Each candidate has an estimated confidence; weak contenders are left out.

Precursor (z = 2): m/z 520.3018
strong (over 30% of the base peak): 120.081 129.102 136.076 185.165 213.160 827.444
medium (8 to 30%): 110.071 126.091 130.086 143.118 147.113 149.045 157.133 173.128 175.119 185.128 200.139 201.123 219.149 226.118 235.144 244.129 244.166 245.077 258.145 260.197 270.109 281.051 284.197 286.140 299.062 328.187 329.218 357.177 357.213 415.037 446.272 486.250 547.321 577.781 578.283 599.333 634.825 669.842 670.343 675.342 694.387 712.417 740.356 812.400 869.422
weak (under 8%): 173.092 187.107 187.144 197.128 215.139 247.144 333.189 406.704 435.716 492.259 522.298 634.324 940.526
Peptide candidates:
1) VLDLIAHMK (confidence 99%)
Modifications: none; Elemental formula: C47H82N12O12S; Calculated mass: 1038.5896 Da; Precursor mass error: -0.5 ppm; Intensity explained: 29%; Cleavages seen: 6 of 8; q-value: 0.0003; Neutral mass: 1038.589 Da
Peak assignments:
110.07: imm(H)
129.10: y1-H2O
130.09: y1-NH3
147.11: y1
185.17: a2
213.16: b2
328.19: b3
486.25: y4
599.33: y5
712.42: y6
827.44: y7
940.53: y8

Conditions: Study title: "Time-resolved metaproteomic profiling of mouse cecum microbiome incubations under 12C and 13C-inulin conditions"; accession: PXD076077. Digestion of the proteins employed trypsin. Spectra were recorded on Orbitrap Fusion using HCD fragmentation.